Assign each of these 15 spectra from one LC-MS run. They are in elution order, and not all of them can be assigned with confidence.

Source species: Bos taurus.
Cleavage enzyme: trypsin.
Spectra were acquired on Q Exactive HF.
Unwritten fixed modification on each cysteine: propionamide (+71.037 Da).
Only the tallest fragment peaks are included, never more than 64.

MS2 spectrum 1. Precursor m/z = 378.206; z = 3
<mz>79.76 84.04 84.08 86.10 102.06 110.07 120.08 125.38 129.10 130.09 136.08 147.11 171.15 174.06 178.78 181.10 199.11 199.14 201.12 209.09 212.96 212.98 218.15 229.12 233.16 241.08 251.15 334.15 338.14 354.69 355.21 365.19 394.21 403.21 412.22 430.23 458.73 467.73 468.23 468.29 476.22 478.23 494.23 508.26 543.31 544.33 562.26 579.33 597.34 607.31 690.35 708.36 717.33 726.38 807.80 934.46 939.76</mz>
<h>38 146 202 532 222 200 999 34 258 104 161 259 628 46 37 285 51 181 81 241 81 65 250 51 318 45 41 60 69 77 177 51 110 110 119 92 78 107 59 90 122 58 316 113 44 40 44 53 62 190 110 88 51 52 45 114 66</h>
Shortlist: unassigned

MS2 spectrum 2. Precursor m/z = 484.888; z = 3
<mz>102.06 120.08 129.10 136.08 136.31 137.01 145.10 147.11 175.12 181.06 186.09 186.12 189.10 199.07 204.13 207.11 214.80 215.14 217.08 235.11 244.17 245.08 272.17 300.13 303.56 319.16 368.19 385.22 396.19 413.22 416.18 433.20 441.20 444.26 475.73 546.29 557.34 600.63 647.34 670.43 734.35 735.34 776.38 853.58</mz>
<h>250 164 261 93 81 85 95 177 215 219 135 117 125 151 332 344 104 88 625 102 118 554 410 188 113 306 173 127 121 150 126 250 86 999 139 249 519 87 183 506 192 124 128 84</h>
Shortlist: {"DEIATM[Oxidation]ETINN[Deamidated]GK": "very high"}
Modifications: oxidation on M6 and deamidation on N11 | Chemical formula: C58H97N15O26S | Protein's organism: Bos taurus
Fragment ions: 102.06 -> imm. E; 129.10 -> y1-H2O; 147.11 -> y1; 186.12 -> y2-H2O; 204.13 -> y2; 217.08 -> a2; 245.08 -> b2; 319.16 -> y3; 416.18 -> y4-NH3; 433.20 -> y4; 546.29 -> y5; 647.34 -> y6; 776.38 -> y7

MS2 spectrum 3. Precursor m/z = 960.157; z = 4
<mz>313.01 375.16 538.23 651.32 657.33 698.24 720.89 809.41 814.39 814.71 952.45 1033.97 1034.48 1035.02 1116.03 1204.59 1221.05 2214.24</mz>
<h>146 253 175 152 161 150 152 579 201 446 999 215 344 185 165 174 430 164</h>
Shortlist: {"DGPMCM[Oxidation]MDNQGGAPNYYPNSFSAPEHQPSALEHR picked at isotope +2": "very low", "DGPMCMM[Oxidation]DNQGGAPNYYPNSFSAPEHQPSALEHR picked at isotope +2": "very low", "DGPM[Oxidation]CMMDNQGGAPNYYPNSFSAPEHQPSALEHR picked at isotope +2": "very low"}
Fragment ions, taking the likeliest candidate: 375.16 -> int(PNY); 809.41 -> y7; 814.39 -> y21+++; 952.45 -> y17++; 1033.97 -> y18++; 1034.48 -> y18++ M+1; 1221.05 -> y21++

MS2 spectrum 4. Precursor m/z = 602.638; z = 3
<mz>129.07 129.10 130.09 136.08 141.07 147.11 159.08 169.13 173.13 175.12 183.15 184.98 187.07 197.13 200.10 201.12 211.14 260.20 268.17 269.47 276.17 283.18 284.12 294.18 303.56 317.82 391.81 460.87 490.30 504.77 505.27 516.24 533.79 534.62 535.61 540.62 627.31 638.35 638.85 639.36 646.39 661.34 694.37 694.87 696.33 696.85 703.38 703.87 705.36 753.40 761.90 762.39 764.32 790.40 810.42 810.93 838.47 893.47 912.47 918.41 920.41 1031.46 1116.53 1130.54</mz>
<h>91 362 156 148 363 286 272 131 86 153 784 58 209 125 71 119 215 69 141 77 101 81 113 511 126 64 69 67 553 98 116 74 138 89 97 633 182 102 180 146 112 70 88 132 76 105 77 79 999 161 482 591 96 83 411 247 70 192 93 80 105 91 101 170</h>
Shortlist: {"ADPLGLQAEQDGVPVFK and a sodium ion in place of a proton (+21.982 Da), position not fixed by the fragments": "high"}
Protein's organism: Bos taurus
Fragment ions: 129.10 -> y1-H2O; 130.09 -> y1-NH3; 147.11 -> y1; 159.08 -> a2; 187.07 -> b2; 197.13 -> y3++; 268.17 -> int(PLG); 276.17 -> y2-H2O; 284.12 -> b3; 294.18 -> y2; 490.30 -> y4; 540.62 -> y15+++; 646.39 -> y6; 696.85 -> y13-NH3++; 705.36 -> y13++; 761.90 -> y14++; 762.39 -> y14++ M+1; 810.42 -> y15++

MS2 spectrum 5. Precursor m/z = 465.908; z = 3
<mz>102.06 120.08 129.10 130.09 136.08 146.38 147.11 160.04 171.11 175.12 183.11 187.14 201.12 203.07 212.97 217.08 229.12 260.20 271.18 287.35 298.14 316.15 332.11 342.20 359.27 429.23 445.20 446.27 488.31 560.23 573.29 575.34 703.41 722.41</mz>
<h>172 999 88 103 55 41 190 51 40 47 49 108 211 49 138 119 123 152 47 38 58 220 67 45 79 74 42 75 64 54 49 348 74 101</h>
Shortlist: {"LDISDEFSEVIK picked at isotope +1": "very high"}
Modifications: none | Chemical formula: C62H99N13O23
Fragment ions: 102.06 -> imm. E; 120.08 -> imm. F; 129.10 -> y1-H2O; 130.09 -> y1-NH3; 147.11 -> y1; 201.12 -> a2; 203.07 -> int(SD); 217.08 -> int(SE); 229.12 -> b2; 260.20 -> y2; 298.14 -> int(DIS-H2O); 316.15 -> int(DIS); 332.11 -> int(SDE); 342.20 -> b3; 359.27 -> y3; 429.23 -> b4; 488.31 -> y4; 575.34 -> y5; 722.41 -> y6

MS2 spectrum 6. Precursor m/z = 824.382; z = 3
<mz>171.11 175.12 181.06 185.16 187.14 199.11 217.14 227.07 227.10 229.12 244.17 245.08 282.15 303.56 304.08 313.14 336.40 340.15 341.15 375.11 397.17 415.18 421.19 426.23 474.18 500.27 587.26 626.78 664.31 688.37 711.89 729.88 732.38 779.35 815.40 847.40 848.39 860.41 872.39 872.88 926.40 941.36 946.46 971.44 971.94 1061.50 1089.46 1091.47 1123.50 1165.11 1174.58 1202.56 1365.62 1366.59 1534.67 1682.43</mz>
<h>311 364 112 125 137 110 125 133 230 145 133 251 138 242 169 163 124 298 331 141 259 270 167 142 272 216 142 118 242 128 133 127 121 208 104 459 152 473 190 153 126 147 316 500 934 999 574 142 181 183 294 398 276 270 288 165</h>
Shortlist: {"EDLGLPTTNYYIYFDKDMDR picked at isotope +2": "very high"}
Modifications: none | Chemical formula: C111H161N25O37S | Protein's organism: Bos taurus
Fragment ions: 175.12 -> y1; 227.07 -> b2-H2O; 245.08 -> b2; 340.15 -> b3-H2O; 397.17 -> b4-H2O; 415.18 -> b4; 421.19 -> y3; 664.31 -> y5; 779.35 -> y6; 872.39 -> y13++; 926.40 -> y7; 971.44 -> y15++; 971.94 -> y15++ M+1; 1089.46 -> y8; 1202.56 -> y9; 1365.62 -> y10

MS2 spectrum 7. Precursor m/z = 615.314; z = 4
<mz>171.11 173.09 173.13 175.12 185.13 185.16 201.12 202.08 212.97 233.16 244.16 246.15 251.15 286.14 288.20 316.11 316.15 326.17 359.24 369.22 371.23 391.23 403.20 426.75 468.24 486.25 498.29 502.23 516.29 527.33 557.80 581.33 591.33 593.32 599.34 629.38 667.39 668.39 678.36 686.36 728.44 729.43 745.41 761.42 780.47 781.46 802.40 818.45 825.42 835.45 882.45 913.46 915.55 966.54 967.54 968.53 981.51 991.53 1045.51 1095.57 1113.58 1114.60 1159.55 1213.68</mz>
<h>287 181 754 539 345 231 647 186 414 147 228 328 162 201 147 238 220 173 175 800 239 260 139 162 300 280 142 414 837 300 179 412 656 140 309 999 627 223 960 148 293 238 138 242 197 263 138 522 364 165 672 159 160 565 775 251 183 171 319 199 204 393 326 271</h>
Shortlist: {"TVDIGIVTAEDALNYGFSGVM[Oxidation]LR picked at isotope +1": "very high"}
Modifications: oxidation on M21 | Chemical formula: C108H173N27O36S | Protein's organism: Bos taurus
Fragment ions: 173.13 -> a2; 175.12 -> y1; 201.12 -> b2; 286.14 -> int(DIG); 288.20 -> y2; 316.11 -> int(AED); 316.15 -> b3; 468.24 -> b5-H2O; 486.25 -> b5; 516.29 -> y4-H2O; 527.33 -> y5-CH4SO; 581.33 -> b6-H2O; 591.33 -> y5; 599.34 -> b6; 678.36 -> y6; 818.45 -> y8-CH4SO; 825.42 -> y7; 882.45 -> y8; 981.51 -> b10-H2O; 1045.51 -> y9; 1159.55 -> y10

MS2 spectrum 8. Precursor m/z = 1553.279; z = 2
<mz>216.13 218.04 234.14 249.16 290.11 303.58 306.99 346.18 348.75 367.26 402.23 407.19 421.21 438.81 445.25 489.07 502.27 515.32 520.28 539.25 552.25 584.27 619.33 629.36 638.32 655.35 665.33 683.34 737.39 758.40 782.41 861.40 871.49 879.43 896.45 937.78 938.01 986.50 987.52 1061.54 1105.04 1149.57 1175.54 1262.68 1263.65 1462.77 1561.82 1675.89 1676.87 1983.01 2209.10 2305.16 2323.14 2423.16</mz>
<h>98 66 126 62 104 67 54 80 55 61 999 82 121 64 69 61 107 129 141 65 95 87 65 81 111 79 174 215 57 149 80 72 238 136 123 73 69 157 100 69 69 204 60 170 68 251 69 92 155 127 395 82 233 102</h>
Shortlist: {"VYGSYLVNPESGYNVSLLYDLENLPASK picked at isotope +1": "very high"}
Modifications: none | Chemical formula: C142H214N32O46 | Protein's organism: Bos taurus
Fragment ions: 216.13 -> y2-H2O; 234.14 -> y2; 402.23 -> y4; 407.19 -> b4; 421.21 -> int(GSYL); 515.32 -> y5; 552.25 -> b5-H2O; 629.36 -> y6; 655.35 -> a6; 665.33 -> b6-H2O; 683.34 -> b6; 758.40 -> y7; 782.41 -> b7; 871.49 -> y8; 879.43 -> b8-NH3; 896.45 -> b8; 986.50 -> y9; 1105.04 -> y20++; 1149.57 -> y10; 1262.68 -> y11; 1462.77 -> y13; 1675.89 -> y15; 1983.01 -> y18; 2209.10 -> y20; 2305.16 -> y21-H2O; 2323.14 -> y21

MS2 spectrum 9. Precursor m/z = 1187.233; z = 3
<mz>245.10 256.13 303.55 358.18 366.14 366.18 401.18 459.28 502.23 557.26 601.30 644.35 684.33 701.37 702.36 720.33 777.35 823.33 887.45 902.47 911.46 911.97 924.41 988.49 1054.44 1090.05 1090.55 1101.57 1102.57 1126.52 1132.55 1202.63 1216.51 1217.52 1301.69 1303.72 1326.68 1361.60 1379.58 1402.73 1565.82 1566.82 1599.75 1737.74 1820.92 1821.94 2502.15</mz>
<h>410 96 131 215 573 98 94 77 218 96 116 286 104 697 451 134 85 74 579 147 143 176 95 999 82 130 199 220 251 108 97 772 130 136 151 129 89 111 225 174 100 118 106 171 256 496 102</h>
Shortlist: {"DLGDGVYGFEYYPM[Oxidation]IPGTYTVTITWGGQNIGR picked at isotope +3": "high"}
Modifications: oxidation on M14 | Chemical formula: C163H234N38O50S
Fragment ions: 245.10 -> int(PM[Oxidation]); 256.13 -> int(PGT); 358.18 -> int(PM[Oxidation]I); 459.28 -> y4; 557.26 -> b6; 644.35 -> y6; 684.33 -> y7-NH3; 701.37 -> y7; 720.33 -> b7; 777.35 -> b8; 887.45 -> y8; 902.47 -> y17-NH3++; 924.41 -> b9; 988.49 -> y9; 1101.57 -> y10; 1102.57 -> y10 M+1; 1202.63 -> y11; 1216.51 -> b11; 1217.52 -> b11 M+1; 1301.69 -> y12; 1379.58 -> b12; 1402.73 -> y13; 1565.82 -> y14; 1566.82 -> y14 M+1; 1820.92 -> y17; 1821.94 -> y17 M+1

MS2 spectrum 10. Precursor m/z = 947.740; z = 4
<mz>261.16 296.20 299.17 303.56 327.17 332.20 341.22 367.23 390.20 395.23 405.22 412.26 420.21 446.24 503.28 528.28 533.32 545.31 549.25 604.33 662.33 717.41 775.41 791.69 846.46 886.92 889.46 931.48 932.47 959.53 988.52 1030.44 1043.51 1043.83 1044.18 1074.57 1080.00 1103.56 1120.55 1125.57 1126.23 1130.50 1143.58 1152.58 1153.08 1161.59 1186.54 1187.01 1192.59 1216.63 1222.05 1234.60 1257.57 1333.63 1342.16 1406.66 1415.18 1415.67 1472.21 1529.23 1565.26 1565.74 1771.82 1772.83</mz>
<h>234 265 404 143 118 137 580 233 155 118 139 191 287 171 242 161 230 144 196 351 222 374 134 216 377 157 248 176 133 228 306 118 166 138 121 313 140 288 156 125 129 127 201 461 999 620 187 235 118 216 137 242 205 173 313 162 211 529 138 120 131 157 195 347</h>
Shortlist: {"LNLAFVANLFNTYPGLHKPDN[Deamidated]NDIDVNLLEGESK picked at isotope +2": "low", "LNLAFVANLFNTYPGLHKPDNN[Deamidated]DIDVNLLEGESK picked at isotope +2": "very low", "LNLAFVANLFN[Deamidated]TYPGLHKPDNNDIDVNLLEGESK picked at isotope +2": "very low", "LNLAFVANLFNTYPGLHKPDNNDIDVNLLEGESK picked at isotope +3": "very low"}
Protein's organism: Bos taurus
Fragment ions, taking the likeliest candidate: 261.16 -> int(LF); 299.17 -> int(NLA); 332.20 -> int(LAF); 341.22 -> b3; 395.23 -> b4-NH3; 405.22 -> int(PGLH); 412.26 -> b4; 420.21 -> y4; 446.24 -> int(NLAF); 533.32 -> int(PGLHK); 549.25 -> y5; 662.33 -> y6; 775.41 -> y7; 886.92 -> y16++; 889.46 -> y8; 988.52 -> y9; 1043.51 -> y28+++; 1103.56 -> y10; 1125.57 -> y30+++; 1153.08 -> y21++; 1216.63 -> y11; 1234.60 -> y22++; 1333.63 -> y24-NH3++; 1342.16 -> b24++; 1406.66 -> y25-H2O++; 1415.67 -> y25++; 1472.21 -> y26++; 1529.23 -> y27++; 1772.83 -> y16

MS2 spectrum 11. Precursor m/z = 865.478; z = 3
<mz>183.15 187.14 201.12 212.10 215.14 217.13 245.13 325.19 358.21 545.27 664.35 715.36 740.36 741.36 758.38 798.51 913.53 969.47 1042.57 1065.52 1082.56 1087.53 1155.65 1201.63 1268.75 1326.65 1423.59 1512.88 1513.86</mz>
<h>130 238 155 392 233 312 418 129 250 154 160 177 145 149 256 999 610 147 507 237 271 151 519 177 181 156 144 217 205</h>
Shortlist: {"TLQW[Oxidation]VNPNLPFLLEDPVLSAIAK": "low"}
Fragment ions: 187.14 -> a2; 201.12 -> y2-NH3; 212.10 -> int(NP); 215.14 -> b2; 217.13 -> int(PF-CO); 245.13 -> int(PF); 325.19 -> b3-H2O; 358.21 -> int(LPF); 545.27 -> b4; 715.36 -> int(PFLLED); 740.36 -> b6-H2O; 741.36 -> b6-NH3; 758.38 -> b6; 798.51 -> y8; 913.53 -> y9; 969.47 -> b8; 1042.57 -> y10; 1065.52 -> b9-NH3; 1082.56 -> b9; 1155.65 -> y11; 1268.75 -> y12; 1512.88 -> y14

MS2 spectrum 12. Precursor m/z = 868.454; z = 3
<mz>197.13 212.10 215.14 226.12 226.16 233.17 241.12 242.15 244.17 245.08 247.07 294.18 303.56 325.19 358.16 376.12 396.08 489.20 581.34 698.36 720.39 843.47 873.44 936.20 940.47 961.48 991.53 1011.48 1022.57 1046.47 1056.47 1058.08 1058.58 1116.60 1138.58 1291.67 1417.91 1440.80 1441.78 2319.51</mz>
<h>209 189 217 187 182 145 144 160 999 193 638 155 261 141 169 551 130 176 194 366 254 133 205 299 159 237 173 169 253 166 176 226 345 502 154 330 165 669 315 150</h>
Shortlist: {"MDELASFIGAKPNIPWLFLTDPK": "high"}
Modifications: none | Chemical formula: C123H187N27O33S | Protein's organism: Bos taurus
Fragment ions: 197.13 -> int(LT-H2O); 212.10 -> int(PN); 215.14 -> int(LT); 226.16 -> y2-H2O; 242.15 -> int(IGA); 244.17 -> y2; 245.08 -> int(DE); 247.07 -> b2; 325.19 -> int(PNI); 376.12 -> b3; 489.20 -> b4; 720.39 -> y6; 1022.57 -> y18++; 1058.08 -> y19++; 1058.58 -> y19++ M+1; 1116.60 -> y9; 1440.80 -> y12

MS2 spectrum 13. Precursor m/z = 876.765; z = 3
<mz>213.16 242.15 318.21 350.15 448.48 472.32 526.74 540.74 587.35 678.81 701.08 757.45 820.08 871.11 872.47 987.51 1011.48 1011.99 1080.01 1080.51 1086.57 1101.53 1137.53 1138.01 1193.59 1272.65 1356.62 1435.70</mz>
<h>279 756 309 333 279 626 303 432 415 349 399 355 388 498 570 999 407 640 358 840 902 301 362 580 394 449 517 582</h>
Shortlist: no peptide assigned

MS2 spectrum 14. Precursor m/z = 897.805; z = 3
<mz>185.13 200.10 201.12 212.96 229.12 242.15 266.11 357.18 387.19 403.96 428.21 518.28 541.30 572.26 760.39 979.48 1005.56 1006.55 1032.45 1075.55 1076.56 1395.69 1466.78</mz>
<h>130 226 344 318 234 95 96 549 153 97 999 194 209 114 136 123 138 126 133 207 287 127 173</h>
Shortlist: {"DIQALPTGSTQLAEM[Oxidation]IFNLLLEEK picked at isotope +1": "high"}
Modifications: oxidation on M15 | Chemical formula: C119H196N28O40S | Protein's organism: Bos taurus
Fragment ions: 185.13 -> int(AL); 200.10 -> int(QA); 201.12 -> a2; 229.12 -> b2; 242.15 -> int(IQ); 357.18 -> b3; 387.19 -> y3-H2O; 428.21 -> b4; 518.28 -> y4; 541.30 -> b5; 572.26 -> int(PTGSTQ); 1005.56 -> y8; 1075.55 -> y19++

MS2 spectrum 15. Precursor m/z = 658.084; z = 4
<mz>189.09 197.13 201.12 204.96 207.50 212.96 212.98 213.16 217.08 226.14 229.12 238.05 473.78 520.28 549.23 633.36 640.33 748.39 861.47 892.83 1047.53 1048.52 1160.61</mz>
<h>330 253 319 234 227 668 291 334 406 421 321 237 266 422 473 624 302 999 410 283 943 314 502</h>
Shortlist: {"SEFNAYSQEVITVLGEIDLMLEK picked at isotope +1": "high"}
Modifications: none | Chemical formula: C117H186N26O40S | Protein's organism: Bos taurus
Fragment ions: 189.09 -> a2; 201.12 -> int(TV); 213.16 -> int(VI); 217.08 -> b2; 229.12 -> int(EV); 520.28 -> y4; 549.23 -> b5; 633.36 -> y5; 748.39 -> y6; 861.47 -> y7; 1047.53 -> y9; 1160.61 -> y10